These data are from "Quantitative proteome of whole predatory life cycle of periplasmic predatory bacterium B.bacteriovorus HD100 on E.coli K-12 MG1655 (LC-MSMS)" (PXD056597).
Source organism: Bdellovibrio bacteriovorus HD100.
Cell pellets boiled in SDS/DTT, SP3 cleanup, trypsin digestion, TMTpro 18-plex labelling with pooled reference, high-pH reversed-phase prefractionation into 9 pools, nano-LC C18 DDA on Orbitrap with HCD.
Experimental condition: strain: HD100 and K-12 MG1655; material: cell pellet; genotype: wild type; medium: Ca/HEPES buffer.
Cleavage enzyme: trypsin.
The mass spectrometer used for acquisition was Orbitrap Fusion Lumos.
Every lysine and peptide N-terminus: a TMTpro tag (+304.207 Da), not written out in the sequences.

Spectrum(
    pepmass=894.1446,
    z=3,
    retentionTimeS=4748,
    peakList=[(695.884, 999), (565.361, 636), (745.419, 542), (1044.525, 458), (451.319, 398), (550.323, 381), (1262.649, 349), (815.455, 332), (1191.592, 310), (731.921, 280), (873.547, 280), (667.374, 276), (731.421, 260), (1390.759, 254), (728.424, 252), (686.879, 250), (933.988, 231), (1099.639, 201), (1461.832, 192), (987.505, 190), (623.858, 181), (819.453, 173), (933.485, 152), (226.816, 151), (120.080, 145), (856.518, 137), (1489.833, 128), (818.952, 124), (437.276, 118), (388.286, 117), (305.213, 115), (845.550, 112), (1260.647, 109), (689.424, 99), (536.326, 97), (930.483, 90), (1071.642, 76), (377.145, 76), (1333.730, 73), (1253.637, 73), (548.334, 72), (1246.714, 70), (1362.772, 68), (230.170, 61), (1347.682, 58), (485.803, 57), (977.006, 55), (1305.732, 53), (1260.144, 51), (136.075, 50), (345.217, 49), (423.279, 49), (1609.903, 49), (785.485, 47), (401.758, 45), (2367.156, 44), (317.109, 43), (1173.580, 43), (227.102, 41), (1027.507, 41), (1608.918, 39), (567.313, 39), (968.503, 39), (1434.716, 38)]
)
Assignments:
| m/z | ion |
|---|---|
| 695.88 | b10++ |
| 565.36 | y2 |
| 745.42 | b11++ |
| 1044.53 | y7 |
| 451.32 | y1 |
| 550.32 | b7++ |
| 815.46 | y4 |
| 1191.59 | y8 |
| 873.55 | b5 |
| 667.37 | b9++ |
| 1390.76 | b10 |
| 728.42 | y3 |
| 686.88 | b10-H2O++ |
| 933.99 | b15++ 13C |
| 1099.64 | b7 |
| 1461.83 | a11 |
| 987.51 | y6 |
| 623.86 | b8++ |
| 819.45 | b12++ 13C |
| 933.49 | b15++ |
| 120.08 | imm. F |
| 856.52 | b5-NH3 |
| 1489.83 | b11 |
| 818.95 | b12++ |
| 437.28 | b5++ |
| 305.21 | cleaved tag |
| 845.55 | a5 |
| 689.42 | b3 |
| 930.48 | y5 |
| 1071.64 | a7 |
| 377.15 | int. FGGD |
| 1333.73 | b9 |
| 548.33 | y2-NH3 |
| 1246.71 | b8 |
| 1362.77 | a10 |
| 1347.68 | y10 |
| 485.80 | b6++ |
| 977.01 | b16++ |
| 136.08 | imm. Y |
| 345.22 | b3++ |
| 785.49 | b4-NH3 |
| 401.76 | b4++ |
| 317.11 | int. GGDS |
| 1173.58 | y8-H2O |
| 227.10 | int. PE |
| 1027.51 | y7-NH3 |
| 1434.72 | y11 |
Suggested sequence: RVELAPEFSGVFGGDSYNK
Conf.: 99%
Could also be: none close
PTMs: only the fixed ones
Chemical formula: C109[13C]14H188N26[15N]4O36
Cleavages seen: 16 of 18
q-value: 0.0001
From protein: Outer membrane protein beta-barrel domain-containing protein (Bd2370, Q6MKL8)
Location: 59-77
Residues whose order the peaks leave open: R1-E3